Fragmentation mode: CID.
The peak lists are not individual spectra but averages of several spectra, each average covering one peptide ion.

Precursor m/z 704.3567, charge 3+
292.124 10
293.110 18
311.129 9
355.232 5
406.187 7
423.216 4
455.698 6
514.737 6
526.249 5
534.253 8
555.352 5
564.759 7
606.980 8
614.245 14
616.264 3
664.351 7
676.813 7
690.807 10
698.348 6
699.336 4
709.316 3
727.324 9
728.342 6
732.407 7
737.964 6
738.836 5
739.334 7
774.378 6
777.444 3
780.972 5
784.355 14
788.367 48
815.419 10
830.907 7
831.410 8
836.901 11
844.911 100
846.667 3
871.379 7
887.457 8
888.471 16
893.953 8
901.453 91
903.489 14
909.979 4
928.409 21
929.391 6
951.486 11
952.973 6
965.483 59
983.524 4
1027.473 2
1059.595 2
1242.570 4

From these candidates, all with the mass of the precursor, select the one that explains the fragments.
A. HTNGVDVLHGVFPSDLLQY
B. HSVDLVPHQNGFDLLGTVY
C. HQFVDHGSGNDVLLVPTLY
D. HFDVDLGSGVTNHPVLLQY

D fits best. Per candidate, the matched b and y ions number 5 for A, 2 for B, 1 for C and 17 for D.

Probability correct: 0.99
Assignments: 844.911 is b16++, 901.453 is b17++, 965.483 is b18++, 788.367 is b15++, 928.409 is b9, 293.110 is y2-NH3, 614.245 is b5, 784.355 is b7, 292.124 is y2-H2O, 727.324 is b6, 871.379 is b8, 406.187 is y3-NH3, 732.407 is y6, 664.351 is y12++, 739.334 is b14++ isotope, 564.759 is b11++, 698.348 is precursor-H2O+++, 455.698 is b9-H2O++, 355.232 is int LLQ, 738.836 is b14++, 699.336 is a6, 423.216 is y3, 983.524 is y8, 1242.570 is b12, 709.316 is b6-H2O, 1027.473 is b10